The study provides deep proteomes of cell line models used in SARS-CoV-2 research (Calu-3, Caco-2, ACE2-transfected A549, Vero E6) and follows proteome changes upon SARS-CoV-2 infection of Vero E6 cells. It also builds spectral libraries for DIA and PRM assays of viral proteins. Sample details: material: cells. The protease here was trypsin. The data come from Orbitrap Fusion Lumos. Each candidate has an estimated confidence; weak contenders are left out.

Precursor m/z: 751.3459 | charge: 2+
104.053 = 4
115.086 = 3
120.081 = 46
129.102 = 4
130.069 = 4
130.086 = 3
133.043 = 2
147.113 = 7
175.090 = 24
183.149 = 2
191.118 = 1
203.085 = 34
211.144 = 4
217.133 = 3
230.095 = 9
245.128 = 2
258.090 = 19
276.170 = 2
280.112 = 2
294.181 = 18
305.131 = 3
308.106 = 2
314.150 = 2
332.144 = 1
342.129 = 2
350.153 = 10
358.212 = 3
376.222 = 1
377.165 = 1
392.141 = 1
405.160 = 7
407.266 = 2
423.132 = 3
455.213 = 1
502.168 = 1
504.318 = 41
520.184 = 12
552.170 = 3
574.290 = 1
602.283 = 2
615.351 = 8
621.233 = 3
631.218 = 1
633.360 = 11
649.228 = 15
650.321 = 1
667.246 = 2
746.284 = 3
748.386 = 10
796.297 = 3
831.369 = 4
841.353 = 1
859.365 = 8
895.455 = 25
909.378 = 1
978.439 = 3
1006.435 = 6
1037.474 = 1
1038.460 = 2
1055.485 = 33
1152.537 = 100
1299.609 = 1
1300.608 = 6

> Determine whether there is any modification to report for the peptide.
Yes (carbamidomethylation on C5).

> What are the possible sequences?
MAFPC[Carbamidomethyl]FDEPLFK - 99%

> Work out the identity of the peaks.
104.053 is immonium M | 120.081 is immonium F | 129.102 is y1-18 | 130.086 is y1-17 | 133.043 is immonium C(cam) | 147.113 is y1 | 175.090 is a2 | 183.149 is PL-28 internal | 203.085 is b2 | 211.144 is PL internal | 217.133 is FP-28 internal | 230.095 is PC[Carbamidomethyl]-28 internal | 245.128 is FP internal | 258.090 is PC[Carbamidomethyl] internal | 276.170 is y2-18 | 280.112 is C[Carbamidomethyl]F-28 internal | 294.181 is y2 | 308.106 is C[Carbamidomethyl]F internal | 332.144 is b3-18 | 342.129 is DEP internal | 350.153 is b3 | 358.212 is PLF internal | 405.160 is FPC[Carbamidomethyl] internal | 407.266 is y3 | 423.132 is C[Carbamidomethyl]FD internal | 455.213 is DEPL internal | 504.318 is y4 | 520.184 is PC[Carbamidomethyl]FD internal | 615.351 is y5-18 | 633.360 is y5 | 649.228 is PC[Carbamidomethyl]FDE internal | 746.284 is PC[Carbamidomethyl]FDEP internal | 748.386 is y6 | 895.455 is y7 | 1037.474 is y8-18 | 1038.460 is y8-17 | 1055.485 is y8 | 1152.537 is y9 | 1299.609 is y10

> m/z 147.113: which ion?
The peak at m/z 147.113 is y1: the last residue (K), charge 1+.

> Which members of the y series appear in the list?
y1, y2, y3, y4, y5, y6, y7, y8, y9 and y10.

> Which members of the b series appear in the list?
b2 and b3.